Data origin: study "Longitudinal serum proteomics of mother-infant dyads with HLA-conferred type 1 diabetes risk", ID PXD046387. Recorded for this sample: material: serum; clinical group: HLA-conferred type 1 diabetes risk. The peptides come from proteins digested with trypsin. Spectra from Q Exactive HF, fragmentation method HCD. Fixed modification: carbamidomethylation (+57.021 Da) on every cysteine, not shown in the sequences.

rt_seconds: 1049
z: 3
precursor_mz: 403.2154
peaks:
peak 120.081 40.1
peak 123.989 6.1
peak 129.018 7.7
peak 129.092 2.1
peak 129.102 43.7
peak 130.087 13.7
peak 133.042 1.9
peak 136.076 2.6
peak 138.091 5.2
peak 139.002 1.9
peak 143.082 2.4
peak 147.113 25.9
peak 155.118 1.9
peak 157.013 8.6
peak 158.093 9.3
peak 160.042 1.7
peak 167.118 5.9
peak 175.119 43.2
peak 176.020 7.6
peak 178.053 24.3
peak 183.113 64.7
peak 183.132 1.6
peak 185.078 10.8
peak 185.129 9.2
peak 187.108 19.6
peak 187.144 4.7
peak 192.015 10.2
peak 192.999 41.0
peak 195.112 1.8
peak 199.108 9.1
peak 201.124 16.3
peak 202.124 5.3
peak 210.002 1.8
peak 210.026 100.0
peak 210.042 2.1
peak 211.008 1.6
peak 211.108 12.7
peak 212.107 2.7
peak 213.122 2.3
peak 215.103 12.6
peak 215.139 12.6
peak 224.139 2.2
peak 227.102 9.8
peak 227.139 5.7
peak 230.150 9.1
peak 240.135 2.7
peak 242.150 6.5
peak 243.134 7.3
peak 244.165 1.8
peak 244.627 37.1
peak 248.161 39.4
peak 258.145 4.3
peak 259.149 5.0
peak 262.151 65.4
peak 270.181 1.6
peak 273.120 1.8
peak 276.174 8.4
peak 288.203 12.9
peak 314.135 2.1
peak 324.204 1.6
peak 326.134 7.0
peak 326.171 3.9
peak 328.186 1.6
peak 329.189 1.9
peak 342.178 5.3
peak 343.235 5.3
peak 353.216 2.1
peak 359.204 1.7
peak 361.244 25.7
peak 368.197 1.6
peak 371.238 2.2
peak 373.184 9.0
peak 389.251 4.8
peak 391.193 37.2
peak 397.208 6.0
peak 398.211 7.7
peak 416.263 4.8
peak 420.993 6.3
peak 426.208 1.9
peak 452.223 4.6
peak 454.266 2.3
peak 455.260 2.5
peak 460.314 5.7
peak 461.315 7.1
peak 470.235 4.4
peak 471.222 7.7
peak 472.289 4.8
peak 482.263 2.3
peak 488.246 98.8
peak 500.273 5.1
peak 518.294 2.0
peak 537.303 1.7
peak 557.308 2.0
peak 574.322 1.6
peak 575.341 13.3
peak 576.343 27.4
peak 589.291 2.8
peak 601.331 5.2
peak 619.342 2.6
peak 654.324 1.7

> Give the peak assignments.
{"y_4": 488.246, "y_2": 262.151, "y_1": 175.119, "imm F": 120.081, "y_3": 391.193, "y_4(2+)": 244.627, "y_1-NH3": 158.093, "y_3-H2O": 373.184, "b_2": 276.174, "y_4-NH3": 471.222, "prec-H2O(3+)": 397.208, "b_5-H2O": 601.331, "b_2-NH3": 259.149, "b_3": 389.251, "y_4-H2O": 470.235, "y_5": 589.291, "b_5": 619.342, "b_3-H2O": 371.238, "internal PES": 314.135, "b_4": 518.294}

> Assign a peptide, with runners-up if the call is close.
FKIETTPESR
Reliability: almost certain

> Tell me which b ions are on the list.
b2, b3, b4 and b5.

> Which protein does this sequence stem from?
Vascular cell adhesion protein 1 (VCAM1, P19320), residues 25 to 34.

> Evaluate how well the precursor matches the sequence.
Referenced to the computed m/z of 403.2154, the error is -0.1 ppm.